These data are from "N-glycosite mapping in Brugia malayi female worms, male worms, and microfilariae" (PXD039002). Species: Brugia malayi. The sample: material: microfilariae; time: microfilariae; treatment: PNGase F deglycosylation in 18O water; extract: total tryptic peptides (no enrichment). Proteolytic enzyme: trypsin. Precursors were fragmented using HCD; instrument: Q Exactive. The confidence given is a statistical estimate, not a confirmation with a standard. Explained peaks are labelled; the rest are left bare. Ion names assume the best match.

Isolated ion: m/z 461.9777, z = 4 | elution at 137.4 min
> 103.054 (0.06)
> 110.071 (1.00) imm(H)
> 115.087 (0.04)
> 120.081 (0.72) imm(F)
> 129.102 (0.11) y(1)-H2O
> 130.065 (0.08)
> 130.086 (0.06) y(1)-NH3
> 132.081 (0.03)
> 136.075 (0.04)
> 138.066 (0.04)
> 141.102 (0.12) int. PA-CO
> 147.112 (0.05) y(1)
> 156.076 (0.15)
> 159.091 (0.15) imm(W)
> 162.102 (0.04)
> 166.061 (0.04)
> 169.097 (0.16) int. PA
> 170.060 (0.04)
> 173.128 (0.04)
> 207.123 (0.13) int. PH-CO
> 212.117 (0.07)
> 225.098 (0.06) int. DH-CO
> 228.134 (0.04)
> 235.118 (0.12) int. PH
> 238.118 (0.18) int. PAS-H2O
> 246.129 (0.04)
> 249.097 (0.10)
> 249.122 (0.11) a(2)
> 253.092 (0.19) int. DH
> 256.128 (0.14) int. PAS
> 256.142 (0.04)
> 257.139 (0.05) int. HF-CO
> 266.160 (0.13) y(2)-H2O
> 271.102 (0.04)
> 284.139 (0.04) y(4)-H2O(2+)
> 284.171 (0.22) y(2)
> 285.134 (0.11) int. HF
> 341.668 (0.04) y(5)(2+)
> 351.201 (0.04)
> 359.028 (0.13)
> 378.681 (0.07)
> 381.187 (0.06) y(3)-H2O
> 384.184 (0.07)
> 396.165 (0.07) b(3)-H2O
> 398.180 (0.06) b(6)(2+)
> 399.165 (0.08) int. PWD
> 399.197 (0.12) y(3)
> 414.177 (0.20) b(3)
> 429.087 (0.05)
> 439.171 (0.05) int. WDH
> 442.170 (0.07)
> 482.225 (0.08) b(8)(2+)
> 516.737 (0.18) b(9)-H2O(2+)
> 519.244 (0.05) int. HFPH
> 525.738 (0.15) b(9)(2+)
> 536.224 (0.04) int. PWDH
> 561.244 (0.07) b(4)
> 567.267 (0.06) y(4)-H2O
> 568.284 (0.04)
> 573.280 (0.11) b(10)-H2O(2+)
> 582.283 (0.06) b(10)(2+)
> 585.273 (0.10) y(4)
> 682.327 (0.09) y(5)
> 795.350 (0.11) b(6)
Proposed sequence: FEHFPHPASLPWDHK
Confidence in the match: almost certain
Next best: -
Elemental formula: C89H117N23O21; Mass error: +1.2 ppm; Share of listed intensity explained: 80%; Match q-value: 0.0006; Source protein: BMA-CYC-1 (bma-cyc-1, A0A0K0IZY1); Position in protein: 54-68; Organism: Brugia malayi; Observed mass: 1843.882 Da; Cleavage: one end was not made by the enzyme; Residues the ladder does not order: F1-H3, P5-H6, P7-A8